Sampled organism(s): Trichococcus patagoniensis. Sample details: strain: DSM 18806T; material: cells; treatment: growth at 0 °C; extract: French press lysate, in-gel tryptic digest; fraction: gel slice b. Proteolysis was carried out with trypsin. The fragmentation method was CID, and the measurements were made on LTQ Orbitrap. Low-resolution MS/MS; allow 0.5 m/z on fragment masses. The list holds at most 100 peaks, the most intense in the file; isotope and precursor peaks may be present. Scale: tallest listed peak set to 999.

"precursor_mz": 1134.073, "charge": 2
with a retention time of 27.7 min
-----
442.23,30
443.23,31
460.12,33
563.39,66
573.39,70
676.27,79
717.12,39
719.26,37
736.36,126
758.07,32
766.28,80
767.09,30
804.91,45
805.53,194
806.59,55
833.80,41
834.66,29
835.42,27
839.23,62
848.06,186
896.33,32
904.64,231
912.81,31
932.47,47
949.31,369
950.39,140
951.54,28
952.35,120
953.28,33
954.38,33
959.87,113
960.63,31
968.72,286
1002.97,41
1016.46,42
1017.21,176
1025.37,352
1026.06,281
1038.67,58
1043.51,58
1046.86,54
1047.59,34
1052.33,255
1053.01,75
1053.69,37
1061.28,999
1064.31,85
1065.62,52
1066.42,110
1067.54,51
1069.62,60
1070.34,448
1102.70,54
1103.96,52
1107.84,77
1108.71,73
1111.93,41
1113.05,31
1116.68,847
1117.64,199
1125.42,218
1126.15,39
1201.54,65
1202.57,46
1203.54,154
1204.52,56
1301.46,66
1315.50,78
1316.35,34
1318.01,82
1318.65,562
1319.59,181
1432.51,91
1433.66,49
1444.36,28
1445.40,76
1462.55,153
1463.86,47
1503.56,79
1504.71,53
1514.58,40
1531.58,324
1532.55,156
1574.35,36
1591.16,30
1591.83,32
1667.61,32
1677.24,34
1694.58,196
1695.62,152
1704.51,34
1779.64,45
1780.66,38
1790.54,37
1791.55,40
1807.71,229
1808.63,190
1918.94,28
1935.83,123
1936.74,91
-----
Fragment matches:
460.12: y4
573.39: y5
736.36: y6
949.31: y8
1064.31: y9
1201.54: y10
1315.50: y11
1462.55: y12
676.27: b6
805.53: b7
952.35: b8
1066.42: b9
1203.54: b10
1318.65: b11
1432.51: b12
1531.58: b13
766.28: b13^2
1694.58: b14
848.06: b14^2
1807.71: b15
904.64: b15^2
1935.83: b16
1025.37: b17^2
1061.28: b18^2
442.23: y4-H2O
443.23: y4-NH3
719.26: y6-NH3
932.47: y8-NH3
1301.46: b11-NH3
1514.58: b13-NH3
1503.56: a13
806.59: b7 M+1
950.39: y8 M+1
953.28: b8 M+1
1067.54: b9 M+1
1202.57: y10 M+1
1204.52: b10 M+1
1316.35: y11 M+1
1319.59: b11 M+1
1433.66: b12 M+1
1532.55: b13 M+1
1695.62: b14 M+1
1808.63: b15 M+1
1936.74: b16 M+1
Ranked matches:
#1 ARTAYIEFNHDNVYLQNAK: almost certain, 99%
Cleavages seen: 13 of 18
Protein: Peptide/nickel transport system substrate-binding protein/oligopeptide transport system substrate-binding protein (C8U37_10839, A0A2T5IKX0)
Precursor neutral mass: 2266.131 Da
Order not fixed by the main ion series: A1-I6